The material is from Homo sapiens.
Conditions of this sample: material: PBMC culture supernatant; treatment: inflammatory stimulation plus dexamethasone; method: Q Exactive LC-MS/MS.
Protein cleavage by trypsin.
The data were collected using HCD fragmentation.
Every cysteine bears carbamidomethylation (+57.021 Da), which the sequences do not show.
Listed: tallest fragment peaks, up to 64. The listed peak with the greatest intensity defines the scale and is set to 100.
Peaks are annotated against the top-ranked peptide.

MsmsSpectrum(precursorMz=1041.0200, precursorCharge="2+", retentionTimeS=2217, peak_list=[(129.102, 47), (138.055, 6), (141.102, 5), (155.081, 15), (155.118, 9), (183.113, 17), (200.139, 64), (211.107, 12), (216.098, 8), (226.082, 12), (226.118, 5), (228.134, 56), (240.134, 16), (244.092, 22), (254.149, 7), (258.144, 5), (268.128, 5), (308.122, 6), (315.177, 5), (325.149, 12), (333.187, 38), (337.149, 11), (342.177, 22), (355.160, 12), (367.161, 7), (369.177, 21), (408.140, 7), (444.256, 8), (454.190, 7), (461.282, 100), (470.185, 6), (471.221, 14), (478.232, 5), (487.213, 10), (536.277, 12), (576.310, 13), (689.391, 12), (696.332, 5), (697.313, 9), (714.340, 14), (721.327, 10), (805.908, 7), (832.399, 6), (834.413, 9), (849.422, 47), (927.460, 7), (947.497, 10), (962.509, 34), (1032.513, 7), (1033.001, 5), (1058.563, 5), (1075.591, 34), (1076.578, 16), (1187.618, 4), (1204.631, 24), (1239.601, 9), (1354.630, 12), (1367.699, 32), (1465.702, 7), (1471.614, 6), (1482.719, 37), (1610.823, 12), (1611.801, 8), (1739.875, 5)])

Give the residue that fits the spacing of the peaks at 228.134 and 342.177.
gap=114.043; residue=asparagine (N); residue mass=114.043

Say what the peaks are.
y4+: 461.28
y5+ +D: 576.31
y6+ +L: 689.39
y7+ +C: 849.42
y8+ +L: 962.51
y9+ +L: 1075.59
y10+ +E: 1204.63
y11+ +Y: 1367.70
y12+ +D: 1482.72
y13+ +K: 1610.82
y13++: 805.91
y14+ +E: 1739.88
y15++ +N: 927.46
b2+ +NL: 228.13
b3+ +N: 342.18
b4+ +E: 471.22
b6+ +KD: 714.34
y1-H2O+: 129.10
y4-NH3+: 444.26
y7-NH3+: 832.40
y9-NH3+: 1058.56
y10-NH3+: 1187.62
y12-NH3+: 1465.70
b2-NH3+: 211.11
b3-NH3+: 325.15
b4-NH3+: 454.19
b6-H2O+: 696.33
b6-NH3+: 697.31
a2+: 200.14
precursor-NH3++: 1032.51
int NE-CO: 216.10
int NE-H2O: 226.08
int EK-H2O: 240.13
int NE: 244.09
int EK: 258.14
int GTR: 315.18
int DYE: 408.14
int NEKD: 487.21

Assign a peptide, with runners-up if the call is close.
{"NLNEKDYELLCLDGTRK": 0.99}

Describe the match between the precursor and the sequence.
The theoretical m/z is 1041.0202, which gives an error of -0.2 ppm.

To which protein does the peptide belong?
Serotransferrin (TF, P02787), residues 572 to 588.

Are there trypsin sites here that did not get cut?
2 altogether: after K5 and R16.